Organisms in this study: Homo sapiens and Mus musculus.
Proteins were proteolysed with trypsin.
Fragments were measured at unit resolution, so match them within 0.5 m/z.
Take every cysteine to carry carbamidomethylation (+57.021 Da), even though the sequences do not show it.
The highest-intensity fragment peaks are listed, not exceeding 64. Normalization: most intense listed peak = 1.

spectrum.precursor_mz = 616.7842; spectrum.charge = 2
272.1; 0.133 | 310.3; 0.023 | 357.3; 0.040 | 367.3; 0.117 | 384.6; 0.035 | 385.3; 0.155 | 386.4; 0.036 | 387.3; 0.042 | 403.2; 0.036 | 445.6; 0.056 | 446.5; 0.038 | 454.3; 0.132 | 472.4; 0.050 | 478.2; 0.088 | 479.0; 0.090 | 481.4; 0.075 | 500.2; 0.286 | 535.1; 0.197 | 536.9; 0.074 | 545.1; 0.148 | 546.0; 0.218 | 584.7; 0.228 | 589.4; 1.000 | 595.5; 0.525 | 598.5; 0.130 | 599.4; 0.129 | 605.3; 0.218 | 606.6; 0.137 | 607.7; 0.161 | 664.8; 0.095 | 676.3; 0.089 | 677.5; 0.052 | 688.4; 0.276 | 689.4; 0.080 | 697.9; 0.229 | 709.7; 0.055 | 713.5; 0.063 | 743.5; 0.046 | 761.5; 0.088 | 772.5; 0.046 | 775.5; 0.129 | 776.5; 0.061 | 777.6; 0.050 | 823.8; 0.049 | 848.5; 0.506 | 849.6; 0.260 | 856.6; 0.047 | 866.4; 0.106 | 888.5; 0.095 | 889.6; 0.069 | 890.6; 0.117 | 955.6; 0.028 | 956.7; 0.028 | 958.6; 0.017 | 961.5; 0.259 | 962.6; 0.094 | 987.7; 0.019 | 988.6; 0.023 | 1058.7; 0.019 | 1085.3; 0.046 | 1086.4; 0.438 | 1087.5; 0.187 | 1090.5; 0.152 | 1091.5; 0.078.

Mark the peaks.
310.3 = y2 +YK, 454.3 = y4 +SG, 688.4 = y6 +SF, 848.5 = y7 +C, 961.5 = y8 +L, 481.4 = y8 2+, 1090.5 = y9 +E, 546.0 = y9 2+, 272.1 = b2 +[Carbamyl]-VE, 385.3 = b3 +L, 545.1 = b4 +C, 866.4 = b7 +SFS, 1086.4 = b9 +GY, 761.5 = b6-H2O, 357.3 = a3, 367.3 = y3 or b3-H2O, 607.7 = precursor-H2O 2+, 386.4 = b3 13C, 689.4 = y6 13C, 849.6 = y7 13C, 962.6 = y8 13C, 1087.5 = b9 13C, 1091.5 = y9 13C

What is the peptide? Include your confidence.
[Carbamyl]-VELCSFSGYK (confidence 85%)